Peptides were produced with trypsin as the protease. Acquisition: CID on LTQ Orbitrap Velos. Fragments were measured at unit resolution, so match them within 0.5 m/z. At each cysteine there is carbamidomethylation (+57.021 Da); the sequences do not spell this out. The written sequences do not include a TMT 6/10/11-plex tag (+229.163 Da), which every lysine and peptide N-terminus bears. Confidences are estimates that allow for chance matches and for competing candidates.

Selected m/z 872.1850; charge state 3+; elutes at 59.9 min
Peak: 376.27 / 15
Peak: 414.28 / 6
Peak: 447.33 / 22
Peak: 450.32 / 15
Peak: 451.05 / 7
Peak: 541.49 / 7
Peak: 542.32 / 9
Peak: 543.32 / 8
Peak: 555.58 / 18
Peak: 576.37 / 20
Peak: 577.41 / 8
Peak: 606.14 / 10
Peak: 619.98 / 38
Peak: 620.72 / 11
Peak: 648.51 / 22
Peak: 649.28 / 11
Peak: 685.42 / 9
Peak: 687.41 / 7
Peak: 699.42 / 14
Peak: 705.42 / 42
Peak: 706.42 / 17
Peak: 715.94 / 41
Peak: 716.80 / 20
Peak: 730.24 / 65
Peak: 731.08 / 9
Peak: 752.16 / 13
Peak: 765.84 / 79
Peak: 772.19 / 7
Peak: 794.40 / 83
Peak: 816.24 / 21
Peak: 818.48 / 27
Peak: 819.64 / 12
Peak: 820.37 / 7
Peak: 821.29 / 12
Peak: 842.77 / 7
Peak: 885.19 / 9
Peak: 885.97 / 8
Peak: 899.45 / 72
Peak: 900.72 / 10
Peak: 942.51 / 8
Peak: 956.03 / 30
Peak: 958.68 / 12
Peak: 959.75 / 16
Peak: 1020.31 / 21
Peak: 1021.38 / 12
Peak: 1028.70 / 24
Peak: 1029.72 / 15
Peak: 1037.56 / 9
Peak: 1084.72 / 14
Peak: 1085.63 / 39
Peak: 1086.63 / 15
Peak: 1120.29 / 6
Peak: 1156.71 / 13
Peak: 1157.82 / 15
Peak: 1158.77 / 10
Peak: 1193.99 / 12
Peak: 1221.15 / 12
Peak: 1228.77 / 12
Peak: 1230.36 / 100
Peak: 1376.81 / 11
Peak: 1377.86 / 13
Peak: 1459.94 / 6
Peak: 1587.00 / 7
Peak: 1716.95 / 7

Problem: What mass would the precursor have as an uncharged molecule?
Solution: Neutral mass: 2613.533 Da; formula: (m/z − 1.00728) × 3.

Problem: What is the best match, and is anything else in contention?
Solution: ALQKPLEGYAGPLIEEAK
ID confidence: 99%

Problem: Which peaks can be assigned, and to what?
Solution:
376.27 → y1 +K
447.33 → y2 +A
576.37 → y3 +E
705.42 → y4 +E
818.48 → y5 +I
1028.70 → y7 +PL
1085.63 → y8 +G
1156.71 → y9 +A
1376.81 → y11 +GY
1037.56 → y15²⁺
1157.82 → y17²⁺ +LQ
772.19 → y17³⁺
414.28 → b2 +AL
542.32 → b3 +Q
450.32 → b4²⁺ +K
555.58 → b6²⁺ +PL
619.98 → b7²⁺ +E
648.51 → b8²⁺ +G
730.24 → b9²⁺ +Y
765.84 → b10²⁺ +A
1587.00 → b11 +G
794.40 → b11²⁺
842.77 → b12²⁺ +P
899.45 → b13²⁺ +L
956.03 → b14²⁺ +I
1020.31 → b15²⁺ +E
1084.72 → b16²⁺ +E
1120.29 → b17²⁺ +A
687.41 → y4-H2O
577.41 → y3 isotope
706.42 → y4 isotope
819.64 → y5 isotope
1029.72 → y7 isotope
1086.63 → y8 isotope

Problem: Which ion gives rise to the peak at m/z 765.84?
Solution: Ion: b10²⁺. m/z: 765.84. Corresponds to the first 10 residues (ALQKPLEGYA), charge 2+.

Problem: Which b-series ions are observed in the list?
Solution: b2, b3, b4, b6, b7, b8, b9, b10, b11, b12, b13, b14, b15, b16 and b17.